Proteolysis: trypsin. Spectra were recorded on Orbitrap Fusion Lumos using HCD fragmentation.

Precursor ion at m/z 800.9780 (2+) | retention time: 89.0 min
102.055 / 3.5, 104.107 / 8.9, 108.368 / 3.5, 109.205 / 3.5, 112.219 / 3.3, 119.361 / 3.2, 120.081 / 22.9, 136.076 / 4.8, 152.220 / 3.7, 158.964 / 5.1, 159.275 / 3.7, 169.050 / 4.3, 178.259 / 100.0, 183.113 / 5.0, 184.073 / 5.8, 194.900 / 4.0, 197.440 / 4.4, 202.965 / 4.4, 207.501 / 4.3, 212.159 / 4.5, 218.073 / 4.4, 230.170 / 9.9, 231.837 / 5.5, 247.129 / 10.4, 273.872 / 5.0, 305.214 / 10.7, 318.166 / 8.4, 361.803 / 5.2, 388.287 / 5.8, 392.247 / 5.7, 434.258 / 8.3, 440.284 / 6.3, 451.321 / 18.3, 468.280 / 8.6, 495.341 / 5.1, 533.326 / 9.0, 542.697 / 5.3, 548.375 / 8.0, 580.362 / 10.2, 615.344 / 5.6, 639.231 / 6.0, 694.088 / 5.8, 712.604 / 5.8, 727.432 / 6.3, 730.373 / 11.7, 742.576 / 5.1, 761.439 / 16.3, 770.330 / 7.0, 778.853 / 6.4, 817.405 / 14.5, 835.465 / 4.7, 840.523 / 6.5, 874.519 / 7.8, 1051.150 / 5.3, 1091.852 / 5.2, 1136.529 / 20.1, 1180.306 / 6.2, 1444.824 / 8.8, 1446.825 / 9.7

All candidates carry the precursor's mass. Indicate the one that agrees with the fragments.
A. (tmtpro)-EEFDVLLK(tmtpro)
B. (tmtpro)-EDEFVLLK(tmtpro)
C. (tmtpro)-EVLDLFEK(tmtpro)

(tmtpro)-EVLDLFEK(tmtpro), choice C.

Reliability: high
Interpreted peaks:
y1	451.32
y2	580.36
y3	727.43
y4	840.52
b1	434.26
b2	533.33
b4	761.44
b5	874.52
imm E	102.06
imm F	120.08
intact tag	305.21